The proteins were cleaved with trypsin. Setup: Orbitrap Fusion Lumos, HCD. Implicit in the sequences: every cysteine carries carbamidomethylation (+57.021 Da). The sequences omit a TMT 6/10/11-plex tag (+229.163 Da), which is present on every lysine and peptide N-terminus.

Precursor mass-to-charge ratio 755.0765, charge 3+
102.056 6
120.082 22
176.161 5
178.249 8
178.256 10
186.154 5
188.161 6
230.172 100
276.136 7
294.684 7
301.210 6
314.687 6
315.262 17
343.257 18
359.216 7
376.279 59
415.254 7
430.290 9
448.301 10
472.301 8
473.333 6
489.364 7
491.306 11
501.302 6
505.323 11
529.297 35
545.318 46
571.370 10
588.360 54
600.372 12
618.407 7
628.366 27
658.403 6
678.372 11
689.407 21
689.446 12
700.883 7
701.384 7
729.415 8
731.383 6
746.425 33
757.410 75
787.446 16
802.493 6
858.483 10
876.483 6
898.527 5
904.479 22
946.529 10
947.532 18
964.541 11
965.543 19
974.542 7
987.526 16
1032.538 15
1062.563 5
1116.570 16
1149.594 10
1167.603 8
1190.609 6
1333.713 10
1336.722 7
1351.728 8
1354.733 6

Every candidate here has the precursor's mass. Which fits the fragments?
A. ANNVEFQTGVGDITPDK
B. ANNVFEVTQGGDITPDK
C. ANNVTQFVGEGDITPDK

Candidate A. In terms of matched b and y ions, the counts are 15 for A, 12 for B and 12 for C.

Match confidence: 0.99
Identified fragments: 230.17: whole tag, 757.41: b5+, 376.28: y1+, 588.36: y3+, 529.30: b3+, 628.37: b4+, 904.48: b6+, 120.08: immonium F, 689.41: y4+, 1116.57: b8-NH3+, 1032.54: b7+, 600.37: a4+, 491.31: y2+, 729.42: a5+, 415.25: b2+, 974.54: y7+, 294.68: y3++, 276.14: int. FQ, 301.21: b1+, 102.06: immonium E, 802.49: y5+, 501.30: a3+, 876.48: a6+, 1190.61: b9+